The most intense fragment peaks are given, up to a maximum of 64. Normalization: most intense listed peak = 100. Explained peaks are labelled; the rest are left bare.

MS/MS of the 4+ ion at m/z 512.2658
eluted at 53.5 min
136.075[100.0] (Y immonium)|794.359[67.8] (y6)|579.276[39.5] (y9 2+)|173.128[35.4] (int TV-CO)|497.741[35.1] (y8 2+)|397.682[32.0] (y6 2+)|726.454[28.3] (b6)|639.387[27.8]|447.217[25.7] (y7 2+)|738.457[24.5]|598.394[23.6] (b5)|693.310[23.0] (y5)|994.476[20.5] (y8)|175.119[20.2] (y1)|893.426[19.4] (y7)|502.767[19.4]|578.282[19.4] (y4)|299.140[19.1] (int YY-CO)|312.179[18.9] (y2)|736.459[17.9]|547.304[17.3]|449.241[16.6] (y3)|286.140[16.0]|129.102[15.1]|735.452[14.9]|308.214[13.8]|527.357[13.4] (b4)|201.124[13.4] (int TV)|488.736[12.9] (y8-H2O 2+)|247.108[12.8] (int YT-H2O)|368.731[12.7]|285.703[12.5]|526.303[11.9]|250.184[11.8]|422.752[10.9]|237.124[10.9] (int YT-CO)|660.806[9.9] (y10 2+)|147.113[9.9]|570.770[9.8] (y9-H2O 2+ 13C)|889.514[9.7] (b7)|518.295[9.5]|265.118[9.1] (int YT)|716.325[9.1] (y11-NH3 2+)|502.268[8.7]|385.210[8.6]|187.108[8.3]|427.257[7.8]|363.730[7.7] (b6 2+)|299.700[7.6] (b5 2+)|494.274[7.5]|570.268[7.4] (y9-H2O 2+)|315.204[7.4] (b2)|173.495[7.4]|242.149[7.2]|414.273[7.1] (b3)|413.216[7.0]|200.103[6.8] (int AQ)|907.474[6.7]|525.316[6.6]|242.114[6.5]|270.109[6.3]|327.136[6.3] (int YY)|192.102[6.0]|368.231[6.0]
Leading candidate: K[Carboxymethyl]KVLAQYYTVTDEHHR - 40%; or KK[Carboxymethyl]VLAQYYTVTDEHHR - 35%; or anything else - 25%
Too few site-determining ions to place the modification firmly.
Observed mass: 2045.034 Da

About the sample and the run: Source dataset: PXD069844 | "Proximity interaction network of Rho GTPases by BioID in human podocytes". The biological material was derived from Homo sapiens. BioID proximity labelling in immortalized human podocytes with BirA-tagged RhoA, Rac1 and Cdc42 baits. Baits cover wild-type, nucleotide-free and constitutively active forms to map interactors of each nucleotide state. Recorded for this sample: material: immortalized podocytes, streptavidin pulldown; treatment: BioID bait Rac1; genotype: nucleotide-free mutant. The digesting enzyme was trypsin. Run on Orbitrap Fusion.